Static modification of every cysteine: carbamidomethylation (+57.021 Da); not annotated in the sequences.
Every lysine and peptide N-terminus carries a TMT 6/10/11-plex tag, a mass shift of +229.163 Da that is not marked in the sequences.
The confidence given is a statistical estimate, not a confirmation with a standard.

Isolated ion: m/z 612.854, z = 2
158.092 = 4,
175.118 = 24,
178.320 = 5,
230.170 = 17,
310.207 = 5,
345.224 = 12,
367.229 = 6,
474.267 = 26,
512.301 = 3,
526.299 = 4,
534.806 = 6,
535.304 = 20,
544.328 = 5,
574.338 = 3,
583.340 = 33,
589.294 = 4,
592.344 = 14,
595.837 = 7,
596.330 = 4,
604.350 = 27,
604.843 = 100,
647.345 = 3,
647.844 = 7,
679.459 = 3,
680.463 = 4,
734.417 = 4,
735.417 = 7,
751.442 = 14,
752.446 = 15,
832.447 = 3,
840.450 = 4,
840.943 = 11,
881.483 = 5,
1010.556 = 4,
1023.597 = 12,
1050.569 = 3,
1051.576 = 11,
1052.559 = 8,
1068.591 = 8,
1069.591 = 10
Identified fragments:
y1-NH3	158.092
y1	175.118
tag ion	230.170
y3	345.224
b1	367.229
y4	474.267
y5	589.294
b4-NH3	734.417
b4	751.442
Peptide call: HLRDEGLR, probability 0.99
PTMs: only the fixed ones
Chemical formula: C49[13C]4H90N17[15N]O15
Monoisotopic mass: 1223.6938 Da
Cleavages seen: 5 of 7
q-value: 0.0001
Observed mass: 1223.693 Da
Stretches of unproven order: L2-R3, G6-L7

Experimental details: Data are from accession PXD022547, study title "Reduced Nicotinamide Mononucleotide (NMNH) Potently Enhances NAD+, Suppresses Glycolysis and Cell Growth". Derived from Homo sapiens. Sample conditions: material: cultured cells. Protein digestion was performed with trypsin. Acquisition: HCD on Orbitrap Fusion Lumos.